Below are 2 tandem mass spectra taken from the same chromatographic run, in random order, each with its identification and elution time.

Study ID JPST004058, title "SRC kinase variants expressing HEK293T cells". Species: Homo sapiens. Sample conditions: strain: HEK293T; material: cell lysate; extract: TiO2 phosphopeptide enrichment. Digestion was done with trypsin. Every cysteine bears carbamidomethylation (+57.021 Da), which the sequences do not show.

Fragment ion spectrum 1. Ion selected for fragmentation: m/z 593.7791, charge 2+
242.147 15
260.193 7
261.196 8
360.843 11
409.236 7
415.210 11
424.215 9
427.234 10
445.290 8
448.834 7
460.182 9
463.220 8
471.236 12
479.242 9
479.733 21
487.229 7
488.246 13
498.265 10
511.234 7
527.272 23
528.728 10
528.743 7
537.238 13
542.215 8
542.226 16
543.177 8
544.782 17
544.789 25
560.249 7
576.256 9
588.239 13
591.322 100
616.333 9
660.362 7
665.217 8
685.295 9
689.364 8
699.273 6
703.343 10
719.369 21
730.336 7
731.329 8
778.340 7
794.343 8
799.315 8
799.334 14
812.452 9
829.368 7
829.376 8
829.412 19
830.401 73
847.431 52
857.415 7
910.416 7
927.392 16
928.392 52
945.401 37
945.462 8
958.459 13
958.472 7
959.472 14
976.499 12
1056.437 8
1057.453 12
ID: IQQQFS(+79.97)DLK
Confidence: 99%
Other contenders: nothing close
Ions assigned: y5-H3PO4 at 591.322, y7-H3PO4 at 847.431, y7-NH3 at 928.392, y7 at 945.401, precursor-H3PO4++ at 544.789, y6-H3PO4 at 719.369, y7-H2O at 927.392, y4 at 542.226, b2 at 242.147, y6-H2O at 799.334, y8++ at 537.238, y8-H3PO4++ at 488.246, y8-NH3++ at 528.728, b4 at 498.265, y7-H3PO4++ at 424.215, b7-H3PO4 at 829.376, y8-NH3 at 1056.437, y2 at 260.193
Recorded at 27.0 min

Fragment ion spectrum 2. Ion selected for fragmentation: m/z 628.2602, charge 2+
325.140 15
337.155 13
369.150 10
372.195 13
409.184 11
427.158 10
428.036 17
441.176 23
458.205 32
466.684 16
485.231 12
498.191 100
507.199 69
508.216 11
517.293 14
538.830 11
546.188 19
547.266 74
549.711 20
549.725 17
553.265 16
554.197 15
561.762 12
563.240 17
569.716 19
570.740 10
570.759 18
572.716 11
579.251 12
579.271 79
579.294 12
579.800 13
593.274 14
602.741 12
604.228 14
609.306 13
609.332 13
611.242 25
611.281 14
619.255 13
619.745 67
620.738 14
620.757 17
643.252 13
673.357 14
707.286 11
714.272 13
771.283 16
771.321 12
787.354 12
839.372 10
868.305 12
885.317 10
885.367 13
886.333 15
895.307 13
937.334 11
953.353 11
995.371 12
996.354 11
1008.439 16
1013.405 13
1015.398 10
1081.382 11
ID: LEQNGS(+79.97)PM(+15.99)GAR
Confidence: 99%
Other contenders: nothing close
Ions assigned: y9-H2O++ at 498.191, precursor-H3PO4++ at 579.271, y5 at 547.266, y9++ at 507.199, precursor-NH3++ at 619.745, y9-H3PO4++ at 458.205, y7 at 771.283, b6-H3PO4 at 611.281, y7-H3PO4++ at 337.155, y6 at 714.272, y9 at 1013.405, precursor-H2O++ at 619.255, y8-H3PO4 at 787.354, y8-NH3 at 868.305, b4 at 485.231, y9-H2O at 995.371, b8 at 953.353, b10 at 1081.382, y9-NH3 at 996.354, y7-CH4SO at 707.286, y8 at 885.317
Recorded at 10.4 min